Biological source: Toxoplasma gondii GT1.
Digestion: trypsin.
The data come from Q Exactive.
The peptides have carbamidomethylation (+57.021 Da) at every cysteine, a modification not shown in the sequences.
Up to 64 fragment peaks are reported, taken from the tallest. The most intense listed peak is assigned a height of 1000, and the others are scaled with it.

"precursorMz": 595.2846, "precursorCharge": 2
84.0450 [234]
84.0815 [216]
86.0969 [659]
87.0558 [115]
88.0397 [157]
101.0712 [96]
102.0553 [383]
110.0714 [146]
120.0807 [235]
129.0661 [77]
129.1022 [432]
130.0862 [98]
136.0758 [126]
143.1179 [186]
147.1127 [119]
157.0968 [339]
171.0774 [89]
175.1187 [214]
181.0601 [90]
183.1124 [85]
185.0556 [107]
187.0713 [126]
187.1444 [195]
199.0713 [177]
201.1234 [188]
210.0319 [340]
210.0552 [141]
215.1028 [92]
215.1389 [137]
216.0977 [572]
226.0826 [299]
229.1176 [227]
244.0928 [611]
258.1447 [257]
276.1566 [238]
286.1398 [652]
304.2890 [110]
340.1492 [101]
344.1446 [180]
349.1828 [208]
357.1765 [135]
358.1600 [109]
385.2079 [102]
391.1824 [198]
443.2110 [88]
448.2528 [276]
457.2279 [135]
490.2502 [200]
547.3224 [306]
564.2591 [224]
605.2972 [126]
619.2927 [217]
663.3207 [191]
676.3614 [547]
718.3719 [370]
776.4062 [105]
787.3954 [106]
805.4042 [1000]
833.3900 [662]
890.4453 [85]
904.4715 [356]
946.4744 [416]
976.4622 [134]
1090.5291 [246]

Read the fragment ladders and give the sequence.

The precursor, m/z 595.2846 with charge state 2+, has neutral mass 1188.555 Da.

We read the y series from the C-terminus, starting from water plus a proton (19.018):
y1 147.1127: +128.0949 = K
y2 276.1566: +129.0439 = E
y3 391.1824: +115.0258 = D
y4 490.2502: +99.0678 = V
y5 619.2927: +129.0425 = E
y7 833.3900: +214.0973 = a gap that could be D + V
y8 946.4744: +113.0844 = L/I
Subtracting the last y ion from MH+: 243.09 = a gap that could be D + Q, or E + N, or G + W

b series, reading in from the N-terminus, initial value a proton (1.007):
b2 244.0928: +243.0855 = a gap that could be D + Q, or E + N, or G + W
b3 357.1765: +113.0837 = L/I

Result: <243.0855>L<214.0973>EVDEK, incomplete where a mass is shown. L stands for leucine or isoleucine, which have the same mass.

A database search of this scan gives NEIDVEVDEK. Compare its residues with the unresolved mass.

243.0855 = NE (calculated 243.086)
214.0973 = DV (calculated 214.095)
Calculated mass 1188.551 Da; observed 1188.555 Da.

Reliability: 99%
Interpreted peaks:
147.1127: y1
276.1566: y2
391.1824: y3
490.2502: y4
619.2927: y5
833.3900: y7
946.4744: y8
244.0928: b2
357.1765: b3
129.1022: y1-H2O
130.0862: y1-NH3
258.1447: y2-H2O
226.0826: b2-H2O
340.1492: b3-NH3
87.0558: a1
216.0977: a2
344.1446: int. DVE
358.1600: int. EID
443.2110: int. DVEV
457.2279: int. EIDV
84.0450: immonium E-H2O
84.0815: immonium K-NH3
86.0969: immonium L/I
88.0397: immonium D
102.0553: immonium E
Another precursor seems to contribute: VGEVEEVVSSR/2 at m/z 595.31, with b2 157.0968, y1 175.1187, b3 286.1398, y3 349.1828, b4 385.2079, y4 448.2528, y5 547.3224, y6 676.3614, y7 805.4042, y8 904.4715